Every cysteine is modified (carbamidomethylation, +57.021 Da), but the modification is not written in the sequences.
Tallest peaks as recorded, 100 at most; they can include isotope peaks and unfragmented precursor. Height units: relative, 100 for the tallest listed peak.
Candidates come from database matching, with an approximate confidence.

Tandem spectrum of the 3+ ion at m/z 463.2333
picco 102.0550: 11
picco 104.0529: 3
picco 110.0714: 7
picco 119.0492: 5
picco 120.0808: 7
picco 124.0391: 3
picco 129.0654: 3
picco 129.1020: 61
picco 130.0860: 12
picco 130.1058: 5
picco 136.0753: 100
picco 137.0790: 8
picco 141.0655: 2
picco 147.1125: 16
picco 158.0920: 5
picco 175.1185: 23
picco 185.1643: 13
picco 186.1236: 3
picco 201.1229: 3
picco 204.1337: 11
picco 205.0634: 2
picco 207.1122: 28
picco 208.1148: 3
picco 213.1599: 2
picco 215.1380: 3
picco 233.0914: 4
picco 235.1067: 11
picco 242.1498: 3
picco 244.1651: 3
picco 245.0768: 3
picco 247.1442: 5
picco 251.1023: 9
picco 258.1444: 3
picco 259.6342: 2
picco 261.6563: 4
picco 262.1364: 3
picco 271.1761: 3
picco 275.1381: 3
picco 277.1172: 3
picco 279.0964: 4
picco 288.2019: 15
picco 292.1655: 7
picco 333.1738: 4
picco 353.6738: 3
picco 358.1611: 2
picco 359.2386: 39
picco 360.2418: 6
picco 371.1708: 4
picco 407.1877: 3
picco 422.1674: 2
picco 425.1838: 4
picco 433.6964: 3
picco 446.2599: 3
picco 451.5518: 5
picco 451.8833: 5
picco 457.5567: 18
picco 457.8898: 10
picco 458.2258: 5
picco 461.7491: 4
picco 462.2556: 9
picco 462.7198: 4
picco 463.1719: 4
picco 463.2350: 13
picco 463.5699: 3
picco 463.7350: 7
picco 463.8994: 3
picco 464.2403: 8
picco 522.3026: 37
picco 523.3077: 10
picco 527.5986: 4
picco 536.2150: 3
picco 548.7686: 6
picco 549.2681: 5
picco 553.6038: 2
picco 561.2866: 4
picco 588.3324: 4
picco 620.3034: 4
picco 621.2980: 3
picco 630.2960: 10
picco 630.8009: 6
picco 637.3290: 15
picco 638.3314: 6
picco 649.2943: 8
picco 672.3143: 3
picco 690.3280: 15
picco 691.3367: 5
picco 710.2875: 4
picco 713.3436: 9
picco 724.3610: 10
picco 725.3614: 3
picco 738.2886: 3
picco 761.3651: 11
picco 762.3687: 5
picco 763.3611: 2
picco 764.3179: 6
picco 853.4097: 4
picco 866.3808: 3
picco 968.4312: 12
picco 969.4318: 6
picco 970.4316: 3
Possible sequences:
#1 KYKDESDYALR (99%)
Formula: C61H94N16O21 | Protein: Protein SPT2 homolog (SPTY2D1, Q68D10) | Residues the ladder does not order: none
Assignments: 175.1185: y1 +R | 288.2019: y2 +L | 359.2386: y3 +A | 522.3026: y4 +Y | 261.6563: y4²⁺ | 637.3290: y5 +D | 724.3610: y6 +S | 853.4097: y7 +E | 968.4312: y8 +D | 548.7686: y9²⁺ +K | 630.2960: y10²⁺ +Y | 292.1655: b2 +KY | 866.3808: b7 | 433.6964: b7²⁺ | 158.0920: y1-NH3 | 271.1761: y2-NH3 | 620.3034: y5-NH3 | 353.6738: y6-H2O²⁺ | 621.2980: y10-H2O²⁺ | 275.1381: b2-NH3 | 259.6342: b4-NH3²⁺ | 425.1838: b7-NH3²⁺ | 457.5567: parent-NH3³⁺ | 463.2350: parent³⁺ | 207.1122: int. YA-CO | 235.1067: int. YA | 245.0768: int. DE | 251.1023: int. DY-CO | 279.0964: int. DY | 102.0550: imm. E | 136.0753: imm. Y | 137.0790: imm. Y M+1 | 208.1148: int. YA-CO M+1 | 360.2418: y3 M+1 | 457.8898: parent-NH3³⁺ M+1 | 458.2258: parent-NH3³⁺ M+2 | 463.5699: parent³⁺ M+1 | 523.3077: y4 M+1 | 549.2681: y9²⁺ M+1 | 630.8009: y10²⁺ M+1 | 638.3314: y5 M+1 | 725.3614: y6 M+1 | 969.4318: y8 M+1 | 970.4316: y8 M+2

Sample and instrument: Species sampled: Homo sapiens. Sample details: strain: K562; treatment: none (nuclear proteome); extract: nuclear extract, FASP digest; method: label-free, SAX fractionation; fraction: SAX pH 8. Enzymatic digestion was performed using trypsin. Fragmentation technique: HCD.